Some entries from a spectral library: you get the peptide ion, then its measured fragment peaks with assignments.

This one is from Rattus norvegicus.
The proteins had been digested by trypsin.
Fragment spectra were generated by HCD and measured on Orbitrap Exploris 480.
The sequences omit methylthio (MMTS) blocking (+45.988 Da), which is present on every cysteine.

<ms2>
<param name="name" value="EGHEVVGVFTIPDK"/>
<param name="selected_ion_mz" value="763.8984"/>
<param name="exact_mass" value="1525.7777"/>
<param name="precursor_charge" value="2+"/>
<mz>110.071 120.081 129.102 130.086 147.113 213.087 249.098 262.140 267.109 278.125 306.119 324.130 341.182 359.192 366.177 387.203 407.167 425.177 435.162 453.173 472.278 486.271 500.288 506.236 519.255 524.245 528.262 534.231 552.241 573.326 599.357 617.370 623.316 633.300 651.310 670.864 690.320 698.421 699.379 708.331 720.393 745.883 746.380 754.891 779.404 789.389 807.399 819.462 827.466 876.482 936.454 954.468 964.522 975.552 982.538 1011.493 1019.497 1037.505 1055.516 1074.621 1132.574 1150.588 1168.599 1203.663</mz>
<rel_int>153 30 45 31 131 56 19 85 46 19 66 217 56 999 20 25 20 35 91 234 66 15 28 27 34 46 15 94 255 43 32 19 22 67 182 161 33 19 26 71 77 18 18 177 27 51 172 26 18 210 24 84 18 229 15 17 46 145 84 170 31 143 80 133</rel_int>
<annotation>"immonium H" "immonium F" "y1-H2O+" "y1-NH3+" "y1+" "internal PD" "internal HE-H2O" "y2+" "internal HE" "" "b3-H2O+" "b3+" "y3-H2O+" "y3+" "internal HEV" "" "" "a4+" "b4-H2O+" "b4+" "y4+" "" "" "" "b10-H2O++" "a5+" "b10++" "b5-H2O+" "b5+" "y5+" "" "" "a6+" "b6-H2O+" "b6+" "y12++" "b7-H2O+" "" "y13++" "b7+" "y6+" "" "" "parent-H2O++" "a8+" "b8-H2O+" "b8+" "y7+" "" "y8+" "b9-H2O+" "b9+" "" "y9+" "" "" "" "b10-H2O+" "b10+" "y10+" "" "b11-H2O+" "b11+" "y11+"</annotation>
</ms2>
Confidence: 99%

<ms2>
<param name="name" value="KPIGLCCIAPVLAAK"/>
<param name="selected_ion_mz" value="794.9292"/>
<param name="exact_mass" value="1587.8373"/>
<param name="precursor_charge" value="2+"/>
<mz>120.081 129.102 130.086 147.113 155.082 175.119 183.149 199.180 211.143 218.150 226.155 227.175 268.166 288.202 289.187 302.149 310.214 321.228 339.239 353.256 381.250 396.259 402.270 405.194 423.235 452.288 509.344 544.759 594.296 598.392 650.837 652.307 658.339 669.430 681.275 686.354 730.877 780.357 782.511 785.921 786.417 792.326 863.363 920.426 929.362 931.526 991.458 1017.532 1049.545 1060.396 1080.506 1187.582 1193.577 1207.467 1208.468 1250.617 1264.484 1300.652 1301.690 1361.546 1363.700 1371.697 1442.740 1460.746</mz>
<rel_int>146 610 138 530 298 107 306 325 113 610 391 117 199 191 495 279 164 269 476 190 330 123 349 99 98 91 391 343 240 582 195 229 150 263 999 107 591 151 145 708 863 98 189 183 388 261 696 95 154 248 650 596 194 92 103 866 155 188 177 372 417 254 223 368</rel_int>
<annotation>"" "y1-H2O+" "y1-NH3+" "y1+" "" "" "internal PI-CO" "" "internal PI" "y2+" "b2+" "" "internal PIG" "" "y3+" "" "internal PVL" "b3-H2O+" "b3+" "" "internal PIGL" "b4+" "y4+" "" "" "internal PVLAA" "b5+" "b10++" "b11++" "y6+" "b12++" "" "b6+" "y7+" "" "b13++" "y14++" "" "y8+" "parent-H2O++" "parent-NH3++" "" "" "b8+" "" "" "b9+" "" "" "" "y10+" "b11+" "y11+" "" "" "y12+" "" "b12+" "" "" "y13+" "b13+" "b14+" "y14+"</annotation>
</ms2>
Confidence: 99%

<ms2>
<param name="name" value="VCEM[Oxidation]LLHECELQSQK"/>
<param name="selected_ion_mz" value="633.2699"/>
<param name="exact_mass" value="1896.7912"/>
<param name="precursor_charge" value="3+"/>
<mz>110.071 120.081 122.010 129.102 130.086 136.075 147.113 153.102 159.092 173.074 175.119 181.097 183.149 186.123 197.129 201.124 221.077 229.097 233.165 234.124 245.096 249.072 261.160 272.171 279.048 358.180 362.204 426.081 490.263 502.278 574.233 574.749 600.833 603.348 630.788 687.333 702.380 712.323 728.859 732.397 760.847 761.335 773.418 784.371 793.374 794.388 816.368 816.869 825.370 834.488 859.384 867.869 881.393 882.377 899.869 907.478 923.479 1003.547 1010.427 1020.566 1036.564 1147.489 1167.590 1260.579</mz>
<rel_int>252 999 172 331 165 452 403 139 122 210 238 118 122 157 133 117 806 161 258 163 425 234 141 130 117 199 261 162 129 202 211 161 135 178 139 155 115 143 116 117 212 177 147 203 257 432 129 170 476 121 127 553 220 150 974 349 133 194 263 306 140 488 129 145</rel_int>
<annotation>"immonium H" "" "" "y1-H2O+" "y1-NH3+" "" "y1+" "" "" "" "" "" "" "" "" "" "a2+" "" "" "" "" "b2+" "" "" "" "y6-NH3++" "y3+" "internal CEM[Oxidation]" "y4+" "" "b5-CH4SO+" "" "" "y5+" "y10++" "y11++" "" "" "" "y6+" "y12++" "" "" "" "y13-CH4SO++" "" "y13-H2O++" "y13-NH3++" "y13++" "" "" "y14-CH4SO++" "y7+" "" "y14++" "" "" "" "y8+" "" "" "y9+" "" "y10+"</annotation>
</ms2>
Confidence: 99%

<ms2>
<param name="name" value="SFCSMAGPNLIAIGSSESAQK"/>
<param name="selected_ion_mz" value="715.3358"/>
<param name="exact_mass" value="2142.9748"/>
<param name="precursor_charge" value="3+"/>
<mz>110.071 120.081 129.102 130.087 136.076 147.113 157.134 159.092 171.113 171.150 173.129 175.119 183.149 185.128 197.129 201.124 207.113 211.144 212.103 235.109 257.161 258.145 269.125 275.172 325.188 346.209 382.208 384.105 433.242 453.124 453.246 495.293 496.282 521.309 526.177 527.712 549.308 562.284 566.331 584.167 637.370 649.314 650.326 655.204 673.211 697.359 736.346 748.332 775.356 793.368 820.307 888.448 906.455 941.320 946.495 959.478 977.491 1036.402 1037.392 1054.413 1056.408 1090.574 1220.534 1238.548</mz>
<rel_int>50 219 93 37 144 100 118 41 46 39 37 37 43 78 39 40 462 41 51 291 36 48 44 55 38 53 76 69 97 60 70 36 36 40 43 88 50 52 91 37 47 143 37 39 44 42 258 68 73 999 62 41 341 92 41 53 616 50 52 236 48 154 48 61</rel_int>
<annotation>"" "immonium F" "y1-H2O+" "y1-NH3+" "" "y1+" "internal IA-CO" "" "internal IG" "" "" "" "" "internal IA" "" "" "a2+" "" "internal PN" "b2+" "y2-H2O+" "y2-NH3+" "internal GPN" "y2+" "internal PNL" "y3+" "internal GPNL" "b3+" "y4+" "b4-H2O+" "" "" "" "" "" "" "" "y5+" "" "b5-H2O+" "" "y6+" "" "b6-H2O+" "b6+" "" "y7+" "" "y8-H2O+" "y8+" "" "y9-H2O+" "y9+" "" "" "y10-H2O+" "y10+" "b10-H2O+" "b10-NH3+" "b10+" "" "y11+" "b12-H2O+" "b12+"</annotation>
</ms2>
Confidence: 99%